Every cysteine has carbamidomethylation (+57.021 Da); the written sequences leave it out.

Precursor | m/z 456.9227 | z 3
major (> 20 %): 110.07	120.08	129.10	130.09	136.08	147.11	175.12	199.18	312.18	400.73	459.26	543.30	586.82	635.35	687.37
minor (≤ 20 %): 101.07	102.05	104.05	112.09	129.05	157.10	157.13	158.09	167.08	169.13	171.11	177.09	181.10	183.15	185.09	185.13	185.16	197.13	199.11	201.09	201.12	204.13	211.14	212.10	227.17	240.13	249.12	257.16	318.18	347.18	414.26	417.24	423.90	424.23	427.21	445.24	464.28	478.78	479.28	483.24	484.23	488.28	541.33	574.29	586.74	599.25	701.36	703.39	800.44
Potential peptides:
1. VPSEEALAQLRR [0.99]
Modified residues: none; Precursor mass error: -4.3 ppm; Bonds covered: 6 of 11; Species: Nitrospira moscoviensis; Measured neutral mass: 1367.746 Da
Fragment annotation: 101.07 = immonium Q | 102.05 = immonium E | 112.09 = immonium R-NH3 | 158.09 = y1-NH3 | 169.13 = a2 | 175.12 = y1 | 197.13 = b2 | 414.26 = y7++ | 423.90 = y11+++ | 424.23 = y11+++ M+1 | 478.78 = y8++ | 479.28 = y8++ M+1 | 543.30 = y9++ | 586.82 = y10++ | 635.35 = y11++

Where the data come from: Species: Nitrospira moscoviensis. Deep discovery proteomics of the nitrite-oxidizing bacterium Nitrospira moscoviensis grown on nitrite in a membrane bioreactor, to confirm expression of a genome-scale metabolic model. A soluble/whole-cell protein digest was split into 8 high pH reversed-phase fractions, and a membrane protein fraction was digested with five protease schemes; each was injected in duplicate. The protein sample was treated with trypsin for digestion. The mass spectrometer used for acquisition was Q Exactive.